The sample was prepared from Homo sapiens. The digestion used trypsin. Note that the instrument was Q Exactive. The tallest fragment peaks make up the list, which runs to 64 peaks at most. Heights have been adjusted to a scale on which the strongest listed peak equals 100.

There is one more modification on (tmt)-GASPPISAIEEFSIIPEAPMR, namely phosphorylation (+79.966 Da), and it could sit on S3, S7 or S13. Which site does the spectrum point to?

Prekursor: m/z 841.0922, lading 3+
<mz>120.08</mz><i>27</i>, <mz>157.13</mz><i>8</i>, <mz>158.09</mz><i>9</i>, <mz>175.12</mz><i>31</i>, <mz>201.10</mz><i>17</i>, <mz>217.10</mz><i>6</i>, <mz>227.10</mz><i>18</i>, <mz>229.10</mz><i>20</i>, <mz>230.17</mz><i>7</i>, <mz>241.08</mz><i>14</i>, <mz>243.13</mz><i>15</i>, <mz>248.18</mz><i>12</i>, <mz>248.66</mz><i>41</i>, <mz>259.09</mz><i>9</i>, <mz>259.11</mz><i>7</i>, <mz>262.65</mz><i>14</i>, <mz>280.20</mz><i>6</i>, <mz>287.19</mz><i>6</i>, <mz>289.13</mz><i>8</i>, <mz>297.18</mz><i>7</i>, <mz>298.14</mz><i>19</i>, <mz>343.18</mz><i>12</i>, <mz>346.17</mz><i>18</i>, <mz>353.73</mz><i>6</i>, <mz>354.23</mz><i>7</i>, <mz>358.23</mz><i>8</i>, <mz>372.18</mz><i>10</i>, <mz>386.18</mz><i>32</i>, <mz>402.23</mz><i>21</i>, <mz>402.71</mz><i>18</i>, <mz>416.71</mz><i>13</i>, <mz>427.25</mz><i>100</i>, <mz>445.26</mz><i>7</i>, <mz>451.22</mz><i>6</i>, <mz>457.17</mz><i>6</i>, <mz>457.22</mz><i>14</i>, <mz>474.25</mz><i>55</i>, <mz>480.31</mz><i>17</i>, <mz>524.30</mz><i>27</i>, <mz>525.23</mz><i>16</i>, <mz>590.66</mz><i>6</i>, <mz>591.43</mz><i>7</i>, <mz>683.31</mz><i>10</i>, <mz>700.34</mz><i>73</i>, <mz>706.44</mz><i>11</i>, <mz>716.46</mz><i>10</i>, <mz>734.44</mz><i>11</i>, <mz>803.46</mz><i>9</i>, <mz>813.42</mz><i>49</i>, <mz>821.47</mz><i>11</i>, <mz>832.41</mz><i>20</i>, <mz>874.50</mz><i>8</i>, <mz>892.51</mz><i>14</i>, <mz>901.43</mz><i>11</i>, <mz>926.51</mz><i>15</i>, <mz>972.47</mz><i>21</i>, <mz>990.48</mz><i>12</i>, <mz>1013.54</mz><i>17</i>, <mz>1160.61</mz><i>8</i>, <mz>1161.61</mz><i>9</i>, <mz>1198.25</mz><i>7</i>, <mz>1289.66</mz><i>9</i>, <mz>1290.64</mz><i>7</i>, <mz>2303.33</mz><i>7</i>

The ion evidence from b3 at 525.23 and b6 at 832.41 matches a modified S3 and not a modification on S7. ion(s): b3 at 525.23, b6 at 832.41 and y9 at 1013.54 | fits: S3 | does not fit: S13. The answer is S3, corresponding to (tmt)-GAS(ph)PPISAIEEFSIIPEAPMR.

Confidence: 99%
Fragment annotation: 175.12 (y1); 474.25 (y4); 700.34 (y6); 813.42 (y7); 926.51 (y8); 1013.54 (y9); 1160.61 (y10); 1289.66 (y11); 287.19 (b1); 358.23 (b2); 525.23 (b3); 832.41 (b6); 990.48 (b8); 158.09 (y1-NH3); 289.13 (y2-NH3); 386.18 (y3-NH3); 457.22 (y4-NH3); 683.31 (y6-NH3); 427.25 (b3-H3PO4); 524.30 (b4-H3PO4); 734.44 (b6-H3PO4); 821.47 (b7-H3PO4); 901.43 (b7-H2O); 892.51 (b8-H3PO4); 972.47 (b8-H2O); 201.10 (internal PM-CO); 227.10 (internal PE); 229.10 (internal PM); 241.08 (internal EE-H2O); 243.13 (internal IE); 259.09 (internal EE); 298.14 (internal PEA); 372.18 (internal IEE); 120.08 (immonium F); 230.17 (tag ion); 1161.61 (y10 M+1)